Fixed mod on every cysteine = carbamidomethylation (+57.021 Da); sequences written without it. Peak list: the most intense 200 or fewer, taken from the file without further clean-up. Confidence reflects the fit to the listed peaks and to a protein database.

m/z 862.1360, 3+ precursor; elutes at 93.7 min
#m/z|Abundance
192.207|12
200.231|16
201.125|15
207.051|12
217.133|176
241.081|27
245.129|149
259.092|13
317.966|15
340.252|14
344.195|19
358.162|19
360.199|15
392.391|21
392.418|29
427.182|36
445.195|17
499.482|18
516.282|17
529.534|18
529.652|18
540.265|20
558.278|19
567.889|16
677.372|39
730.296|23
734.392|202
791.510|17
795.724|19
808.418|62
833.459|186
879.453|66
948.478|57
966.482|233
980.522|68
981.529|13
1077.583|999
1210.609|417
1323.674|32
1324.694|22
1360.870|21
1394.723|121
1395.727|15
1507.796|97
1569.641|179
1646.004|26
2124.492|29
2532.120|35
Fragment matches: 360.20 [y(3)] | 677.37 [y(6)] | 734.39 [y(7)] | 833.46 [y(8)] | 980.52 [y(9)] | 1077.58 [y(10)] | 259.09 [b(2)] | 358.16 [b(3)] | 445.20 [b(4)] | 558.28 [b(5)] | 808.42 [b(7)] | 879.45 [b(8)] | 966.48 [b(9)] | 1210.61 [b(11)] | 1323.67 [b(12)] | 1394.72 [b(13)] | 1507.80 [b(14)] | 241.08 [b(2)-H2O] | 427.18 [b(4)-H2O] | 540.27 [b(5)-H2O] | 948.48 [b(9)-H2O] | 217.13 [internal-PF-CO] | 245.13 [internal-PF] | 344.20 [internal-PFV] | 981.53 [y(9) iso1] | 1395.73 [b(13) iso1]
Candidate: (ac)-SEVSLLHASPFIALPFVGAFVGQR, very strong, 99%
PTMs: acetylation on the N-terminus
Matched intensity: 84%
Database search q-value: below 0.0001

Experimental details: Organism: Schistosoma mansoni. Sample conditions: material: esophageal fragment; time: adult, 45 days after mouse infection. The digesting enzyme was trypsin.